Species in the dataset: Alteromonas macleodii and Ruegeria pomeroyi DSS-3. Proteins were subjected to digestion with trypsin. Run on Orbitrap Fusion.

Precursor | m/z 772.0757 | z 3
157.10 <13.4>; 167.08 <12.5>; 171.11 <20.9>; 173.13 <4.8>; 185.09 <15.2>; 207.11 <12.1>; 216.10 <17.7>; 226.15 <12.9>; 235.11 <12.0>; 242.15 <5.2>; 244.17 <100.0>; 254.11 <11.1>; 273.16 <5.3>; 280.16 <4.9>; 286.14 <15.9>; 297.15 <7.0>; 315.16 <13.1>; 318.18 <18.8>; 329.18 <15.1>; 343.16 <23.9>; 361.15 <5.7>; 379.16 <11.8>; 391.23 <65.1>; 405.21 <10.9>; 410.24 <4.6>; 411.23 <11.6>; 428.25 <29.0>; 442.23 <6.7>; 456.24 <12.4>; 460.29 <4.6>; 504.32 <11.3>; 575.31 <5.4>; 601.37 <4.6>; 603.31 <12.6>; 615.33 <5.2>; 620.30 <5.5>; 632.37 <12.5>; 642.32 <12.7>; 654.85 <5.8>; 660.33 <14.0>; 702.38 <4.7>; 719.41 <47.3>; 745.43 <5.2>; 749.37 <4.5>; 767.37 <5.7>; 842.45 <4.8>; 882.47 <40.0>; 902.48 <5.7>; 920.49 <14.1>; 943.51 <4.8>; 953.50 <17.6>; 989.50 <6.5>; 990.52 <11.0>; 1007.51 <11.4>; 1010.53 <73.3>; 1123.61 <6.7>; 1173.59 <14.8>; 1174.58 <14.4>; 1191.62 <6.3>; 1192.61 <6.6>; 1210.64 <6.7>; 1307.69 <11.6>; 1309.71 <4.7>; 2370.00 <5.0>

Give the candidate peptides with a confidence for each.
* LGDGIFGLFSPSIGAYSQIFPK	very high, 99%

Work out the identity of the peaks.
244.17  y2 +PK
391.23  y3 +F
504.32  y4 +I
632.37  y5 +Q
719.41  y6 +S
882.47  y7 +Y
953.50  y8 +A
1010.53  y9 +G
1123.61  y10 +I
1210.64  y11 +S
1307.69  y12 +P
171.11  b2 +LG
286.14  b3 +D
343.16  b4 +G
456.24  b5 +I
603.31  b6 +F
660.33  b7 +G
920.49  b9 +LF
1007.51  b10 +S
226.15  y2-H2O
702.38  y6-NH3
642.32  b7-H2O
902.48  b9-H2O
989.50  b10-H2O
1173.59  b12-H2O
315.16  a4
428.25  a5
575.31  a6
157.10  SP-CO internal
167.08  SP-H2O internal
185.09  SP internal
207.11  FS-CO internal
216.10  SQ internal
235.11  FS internal
242.15  QI internal
318.18  GIF internal
329.18  SQI internal
361.15  YSQ-H2O internal
379.16  YSQ internal
405.21  GLFS internal

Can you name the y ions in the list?
y2, y3, y4, y5, y6, y7, y8, y9, y10, y11 and y12.